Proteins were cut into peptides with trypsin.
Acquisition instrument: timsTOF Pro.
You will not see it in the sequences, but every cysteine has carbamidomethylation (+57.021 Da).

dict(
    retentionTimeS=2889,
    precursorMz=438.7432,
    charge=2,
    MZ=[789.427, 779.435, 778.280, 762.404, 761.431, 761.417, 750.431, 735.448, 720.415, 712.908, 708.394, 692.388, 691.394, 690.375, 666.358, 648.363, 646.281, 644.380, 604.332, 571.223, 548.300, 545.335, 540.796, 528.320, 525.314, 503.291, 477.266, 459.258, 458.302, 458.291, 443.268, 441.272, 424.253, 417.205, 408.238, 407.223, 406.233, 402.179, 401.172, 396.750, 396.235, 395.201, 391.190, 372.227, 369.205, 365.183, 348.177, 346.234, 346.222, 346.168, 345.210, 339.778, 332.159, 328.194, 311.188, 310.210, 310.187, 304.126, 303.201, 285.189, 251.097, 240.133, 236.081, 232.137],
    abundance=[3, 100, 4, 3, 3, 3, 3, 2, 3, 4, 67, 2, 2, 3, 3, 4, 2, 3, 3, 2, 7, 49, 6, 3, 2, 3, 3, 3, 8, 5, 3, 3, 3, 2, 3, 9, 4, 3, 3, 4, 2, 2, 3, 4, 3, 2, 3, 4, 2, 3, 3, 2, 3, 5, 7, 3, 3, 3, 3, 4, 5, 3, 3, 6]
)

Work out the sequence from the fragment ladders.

The uncharged mass of the precursor at m/z 438.7432 (2+) is 875.472 Da.

y series | from C-terminus | start H2O + H+ (19.018):
y2 232.137: +213.119 = a mass that would fit G + R, or N + V
y4 458.302: +226.165 = tentatively L/I + L/I
y5 545.335: +87.033 = S
y6 708.394: +163.059 = Y
y7 779.435: +71.041 = A
Delta mass, final y ion to intact peptide (MH+): 97.04 = P

Reading, N- to C-terminus: PAYS[226.165][213.119] (unresolved stretches are given as masses).

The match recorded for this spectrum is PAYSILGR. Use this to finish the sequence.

226.165 = IL (calculated 226.168)
213.119 = GR (calculated 213.123)
Peptide mass: 875.487 Da (calculated).

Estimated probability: 99%
Labelled peaks: 232.137: y(2), 328.194: y(3)-NH3, 332.159: b(3), 401.172: b(4)-H2O, 441.272: y(4)-NH3, 458.302: y(4), 477.266: int(YSIL), 528.320: y(5)-NH3, 545.335: y(5), 690.375: y(6)-H2O, 708.394: y(6), 761.431: y(7)-H2O, 762.404: y(7)-NH3, 779.435: y(7)